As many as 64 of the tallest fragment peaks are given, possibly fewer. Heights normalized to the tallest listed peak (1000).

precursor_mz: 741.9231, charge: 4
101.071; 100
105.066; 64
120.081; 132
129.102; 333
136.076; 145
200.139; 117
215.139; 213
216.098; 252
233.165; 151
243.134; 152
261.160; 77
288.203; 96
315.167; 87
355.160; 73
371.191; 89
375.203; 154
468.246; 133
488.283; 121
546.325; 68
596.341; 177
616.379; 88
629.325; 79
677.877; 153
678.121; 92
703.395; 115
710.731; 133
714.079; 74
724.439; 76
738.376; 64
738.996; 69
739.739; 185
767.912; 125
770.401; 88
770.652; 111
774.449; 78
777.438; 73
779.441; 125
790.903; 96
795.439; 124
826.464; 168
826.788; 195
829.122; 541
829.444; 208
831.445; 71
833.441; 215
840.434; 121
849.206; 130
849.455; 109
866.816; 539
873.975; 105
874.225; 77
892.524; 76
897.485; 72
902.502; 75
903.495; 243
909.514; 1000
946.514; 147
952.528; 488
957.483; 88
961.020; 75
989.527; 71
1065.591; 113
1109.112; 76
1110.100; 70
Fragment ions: 703.395 -> y12^2+; 1065.591 -> y19^2+; 710.731 -> y19^3+; 1109.112 -> y20^2+ +S; 739.739 -> y20^3+; 777.438 -> y21^3+ +I; 826.464 -> y22^3+ +F; 261.160 -> b2 +FL; 375.203 -> b3 +N; 488.283 -> b4 +I; 233.165 -> a2; 101.071 -> immonium Q; 120.081 -> immonium F
What it could be:
* FLNIFISPIGSKNQGHLVLIRDETPR	90%
Molecular formula: C135H218N38O37; Calculated mass: 2963.6345 Da; Error: +9.7 ppm; Explained intensity: 16%; Bonds covered: 7 of 25; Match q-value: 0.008; Protein: histidine kinase (Amuc_0311, B2UMU7); Taxon: Akkermansia muciniphila; Observed mass: 2963.663 Da

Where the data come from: Taxon: Akkermansia muciniphila ATCC BAA-835. Experimental condition: strain: MucT (ATCC BAA-835); material: cells; medium: basal medium; treatment: vehicle control; time: 21 h. Proteins were digested with trypsin. These are HCD spectra acquired on Orbitrap Exploris 480.